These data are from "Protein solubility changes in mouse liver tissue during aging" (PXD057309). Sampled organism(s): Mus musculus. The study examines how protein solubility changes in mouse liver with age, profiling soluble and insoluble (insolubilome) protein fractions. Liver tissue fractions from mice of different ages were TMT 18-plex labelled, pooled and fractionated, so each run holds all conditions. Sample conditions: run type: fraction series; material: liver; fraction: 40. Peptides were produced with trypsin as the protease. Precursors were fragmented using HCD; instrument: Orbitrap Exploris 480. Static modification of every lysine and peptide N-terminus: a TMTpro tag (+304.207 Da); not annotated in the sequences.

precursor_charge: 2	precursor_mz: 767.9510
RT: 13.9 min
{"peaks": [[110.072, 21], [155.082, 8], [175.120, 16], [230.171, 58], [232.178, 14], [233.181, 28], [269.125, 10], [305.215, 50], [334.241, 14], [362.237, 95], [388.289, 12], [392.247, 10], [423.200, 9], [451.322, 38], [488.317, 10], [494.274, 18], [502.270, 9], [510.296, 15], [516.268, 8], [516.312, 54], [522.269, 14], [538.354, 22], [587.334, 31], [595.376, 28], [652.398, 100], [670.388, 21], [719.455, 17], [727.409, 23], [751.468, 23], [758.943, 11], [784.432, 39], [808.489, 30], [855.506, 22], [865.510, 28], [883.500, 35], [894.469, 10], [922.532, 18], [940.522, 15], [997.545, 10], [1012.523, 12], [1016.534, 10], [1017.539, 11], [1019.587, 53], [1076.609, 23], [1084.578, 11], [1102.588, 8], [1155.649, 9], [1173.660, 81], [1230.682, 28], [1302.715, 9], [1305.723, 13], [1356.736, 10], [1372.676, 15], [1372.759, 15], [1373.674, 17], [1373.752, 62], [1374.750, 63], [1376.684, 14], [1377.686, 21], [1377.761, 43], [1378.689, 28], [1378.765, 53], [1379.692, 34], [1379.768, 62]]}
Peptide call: GPGPGGGVGGSK (99%)
Monoisotopic mass: 1533.8760 Da
Explained intensity: 55%
Backbone bonds with an ion: 11 of 11
Source protein: Arf-GAP domain and FG repeat-containing protein 2 (Agfg2, Q80WC7)
Protein positions: 8-19
Observed mass: 1533.887 Da
Interpreted peaks:
ion	m/z
internal PG	155.082
internal GPGG	269.125
whole tag	305.215
a1+	334.241
b1+	362.237
internal PGPGGG	423.200
y1+	451.322
a3+	488.317
y9++	510.296
b3+	516.312
y2+	538.354
y11++	587.334
y3+	595.376
y4+	652.398
b5+	670.388
b6+	727.409
y5+	751.468
prec-H2O++	758.943
b7+	784.432
y6+	808.489
a8+	855.506
y7+	865.510
b8+	883.500
y8+	922.532
b9+	940.522
b10+	997.545
y9+	1019.587
y10+	1076.609
b11+	1084.578
y11-H2O+	1155.649
y11+	1173.660